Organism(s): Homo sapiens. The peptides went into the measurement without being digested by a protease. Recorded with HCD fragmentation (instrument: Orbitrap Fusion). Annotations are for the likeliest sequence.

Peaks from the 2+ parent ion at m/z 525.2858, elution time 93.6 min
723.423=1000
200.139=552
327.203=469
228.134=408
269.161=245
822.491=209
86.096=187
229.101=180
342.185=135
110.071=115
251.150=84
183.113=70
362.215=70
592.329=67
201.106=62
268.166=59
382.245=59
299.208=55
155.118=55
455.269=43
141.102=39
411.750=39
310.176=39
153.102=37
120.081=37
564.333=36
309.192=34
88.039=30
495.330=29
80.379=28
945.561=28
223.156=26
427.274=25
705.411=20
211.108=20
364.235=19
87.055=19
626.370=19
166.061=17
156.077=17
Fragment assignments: {"imm. L/I": 86.096, "a1": 87.055, "imm. F": 120.081, "a2": 200.139, "b2-NH3": 211.108, "b2": 228.134}
Interpretation: NIISTFQNL
P(correct): 60%
Other contenders: none found
Measured neutral mass: 1048.557 Da
Probably co-isolated: NLVPMIIHL [z=2] - y2 269.161, b3 327.203, y3 382.245, y4 495.330, y5 626.370, y6 723.423, y7 822.491